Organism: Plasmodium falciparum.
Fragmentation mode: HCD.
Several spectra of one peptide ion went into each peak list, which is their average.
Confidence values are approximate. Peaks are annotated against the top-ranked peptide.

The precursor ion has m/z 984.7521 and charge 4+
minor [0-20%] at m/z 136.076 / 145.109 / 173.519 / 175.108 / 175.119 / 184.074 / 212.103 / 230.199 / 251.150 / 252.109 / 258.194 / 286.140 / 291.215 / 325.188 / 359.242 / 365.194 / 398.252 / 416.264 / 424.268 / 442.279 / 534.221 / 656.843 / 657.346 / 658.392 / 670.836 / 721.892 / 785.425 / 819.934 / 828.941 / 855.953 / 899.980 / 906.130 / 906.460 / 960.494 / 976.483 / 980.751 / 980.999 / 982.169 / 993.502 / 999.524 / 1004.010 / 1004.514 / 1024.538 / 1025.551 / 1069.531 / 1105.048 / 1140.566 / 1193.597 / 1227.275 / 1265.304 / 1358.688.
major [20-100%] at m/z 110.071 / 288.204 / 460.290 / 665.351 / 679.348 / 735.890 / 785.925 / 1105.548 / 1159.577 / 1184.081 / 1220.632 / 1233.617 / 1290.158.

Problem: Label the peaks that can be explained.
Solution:
175.119  y1 +R
288.204  y2 +L
999.524  y9
960.494  y17++
1004.010  y18++ +S
1069.531  y19++ +M
1105.048  y20++ +A
1140.566  y21++ +A
1184.081  y22++ +S
1233.617  y23++ +V
1290.158  y24++ +L
1358.688  y25++ +H
906.130  y25+++
1159.577  y32+++
258.194  b1 +[iTRAQ4plex]-L
359.242  b2 +T
460.290  b3 +T
658.392  b5 +PT
993.502  b8 +YGD
1220.632  b10 +LN
679.348  b11++ +H
735.890  b12++ +L
785.425  b13++ +V
828.941  b14++ +S
899.980  b16++ +AA
442.279  b3-H2O
670.836  b11-NH3++
819.934  b14-H2O++
855.953  b15-NH3++
230.199  a1
251.150  internal-HL
252.109  internal-NH
286.140  internal-GDL
365.194  internal-LNH
534.221  internal-PTYGD
110.071  imm(H)
136.076  imm(Y)
145.109  whole tag
785.925  b13++ isotope
906.460  y25+++ isotope
1004.514  y18++ isotope
1105.548  y20++ isotope

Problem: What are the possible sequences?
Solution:
1. [iTRAQ4plex]-LTTPTYGDLNHLVSAAMSGVTC[Carbamidomethyl]SLRFPGQLNSDLR - 0.99

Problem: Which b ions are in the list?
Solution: b1, b2, b3, b5, b8, b10, b11, b12, b13, b14 and b16.

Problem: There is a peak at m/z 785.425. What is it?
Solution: m/z 785.425 = b13++; the first 13 residues (LTTPTYGDLNHLV), charge 2+.